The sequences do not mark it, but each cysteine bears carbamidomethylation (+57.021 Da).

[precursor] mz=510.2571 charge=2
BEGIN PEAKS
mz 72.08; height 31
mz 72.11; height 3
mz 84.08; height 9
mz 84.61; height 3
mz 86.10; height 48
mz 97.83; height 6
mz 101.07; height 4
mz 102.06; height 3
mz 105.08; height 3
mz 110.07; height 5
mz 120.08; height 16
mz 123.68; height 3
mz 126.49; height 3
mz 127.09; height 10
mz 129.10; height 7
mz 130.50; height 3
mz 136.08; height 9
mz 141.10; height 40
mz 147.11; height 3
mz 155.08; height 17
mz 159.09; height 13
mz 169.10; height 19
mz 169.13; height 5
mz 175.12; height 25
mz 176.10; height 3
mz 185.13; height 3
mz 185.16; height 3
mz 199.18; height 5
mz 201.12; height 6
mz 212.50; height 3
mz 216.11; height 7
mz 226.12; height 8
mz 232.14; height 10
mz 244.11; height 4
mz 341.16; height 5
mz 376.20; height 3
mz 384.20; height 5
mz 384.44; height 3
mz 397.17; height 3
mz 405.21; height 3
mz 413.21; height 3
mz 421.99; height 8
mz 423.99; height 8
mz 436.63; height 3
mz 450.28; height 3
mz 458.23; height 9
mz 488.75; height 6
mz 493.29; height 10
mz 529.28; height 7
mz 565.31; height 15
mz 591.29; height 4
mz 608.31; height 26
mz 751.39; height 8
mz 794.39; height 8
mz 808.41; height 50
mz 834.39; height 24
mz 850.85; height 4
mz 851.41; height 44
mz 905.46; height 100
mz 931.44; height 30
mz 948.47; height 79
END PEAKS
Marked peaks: {"120.08": "immonium F", "127.09": "internal PG-CO", "141.10": "a2", "155.08": "internal PG", "159.09": "immonium W", "169.10": "b2", "175.12": "y1", "216.11": "internal GW-CO", "226.12": "b3", "244.11": "internal GW", "341.16": "internal PGW", "493.29": "y3", "591.29": "y4-NH3", "608.31": "y4", "794.39": "y5", "834.39": "y6-NH3", "851.41": "y6", "931.44": "y7-NH3", "948.47": "y7"}
Top hit: APGWDFK[Carbamyl]R
Probability: 0.90
Mods: carbamylation on K7
Molecular formula: C47H66N14O12
Theoretical neutral mass: 1018.4985 Da
Error: +1.2 ppm
Share of listed intensity explained: 48%
Bond coverage: 6 of 7
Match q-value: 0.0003
Source protein: Bifunctional purine biosynthesis protein PurH (purH, Q9HUV9)
Location: 380-387
Species: Pseudomonas aeruginosa
Neutral mass: 1018.500 Da
Residues the ladder does not order: F6-K7

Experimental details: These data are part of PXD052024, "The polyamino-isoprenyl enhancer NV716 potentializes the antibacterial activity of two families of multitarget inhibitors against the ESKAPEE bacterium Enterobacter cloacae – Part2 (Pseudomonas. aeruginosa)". Taxon: Pseudomonas aeruginosa BWHPSA046. Sample conditions: strain: PAO1; material: total cell lysate; extract: streptavidin enrichment of desthiobiotin-clicked proteins. Protein cleavage by trypsin. The experiment used Q Exactive Plus as its mass spectrometer. The software merged each recognised isotope cluster into one peak at charge 1.